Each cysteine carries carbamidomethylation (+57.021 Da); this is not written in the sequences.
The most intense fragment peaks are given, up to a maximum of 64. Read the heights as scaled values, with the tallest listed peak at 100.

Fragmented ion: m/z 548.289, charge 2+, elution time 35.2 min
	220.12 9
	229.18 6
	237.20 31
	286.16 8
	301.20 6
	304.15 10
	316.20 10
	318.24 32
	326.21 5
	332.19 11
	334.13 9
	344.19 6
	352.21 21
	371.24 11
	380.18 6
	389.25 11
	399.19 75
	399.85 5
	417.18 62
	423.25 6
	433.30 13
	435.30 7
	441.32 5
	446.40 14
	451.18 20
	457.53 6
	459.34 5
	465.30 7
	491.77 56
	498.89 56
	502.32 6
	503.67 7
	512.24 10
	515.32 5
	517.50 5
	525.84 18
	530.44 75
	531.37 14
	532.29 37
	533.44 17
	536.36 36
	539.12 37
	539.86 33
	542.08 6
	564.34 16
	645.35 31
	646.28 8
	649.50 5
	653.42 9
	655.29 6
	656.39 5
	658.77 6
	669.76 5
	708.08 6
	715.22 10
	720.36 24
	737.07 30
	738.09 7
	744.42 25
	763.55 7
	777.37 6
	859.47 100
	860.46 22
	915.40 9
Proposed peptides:
1. VHDVLGRNW: very strong, 99%
Calculated mass: 1094.5621 Da
Intensity explained: 43%
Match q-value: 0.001
Protein match: Dipeptidyl peptidase 1 (CTSC, P53634)
Residues: 126-134
Protein's organism: Homo sapiens
Measured neutral mass: 1094.563 Da
Annotated peaks: 220.12 (b2-NH3); 237.20 (b2); 301.20 (y2-H2O); 334.13 (b3-H2O); 352.21 (b3); 389.25 (b7++); 423.25 (a4); 433.30 (b4-H2O); 446.40 (b8++); 451.18 (b4); 498.89 (y8++); 515.32 (y4-NH3); 532.29 (y4); 533.44 (y4 M+1); 539.12 (precursor-H2O++); 564.34 (b5); 645.35 (y5); 646.28 (y5 M+1); 744.42 (y6); 777.37 (b7); 859.47 (y7); 860.46 (y7 M+1)

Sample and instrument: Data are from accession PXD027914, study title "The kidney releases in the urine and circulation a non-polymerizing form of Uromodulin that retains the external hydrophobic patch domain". The sample is from Homo sapiens. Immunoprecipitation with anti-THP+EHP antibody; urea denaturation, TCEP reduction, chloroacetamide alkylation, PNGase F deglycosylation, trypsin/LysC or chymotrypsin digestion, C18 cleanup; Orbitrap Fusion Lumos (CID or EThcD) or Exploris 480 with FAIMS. Sample conditions: method: Orbitrap Fusion Lumos, chymotrypsin digest, CID. The peptides come from proteins digested with chymotrypsin. Ions fragmented via CID. MS2 resolution: low (0.5 m/z tolerance).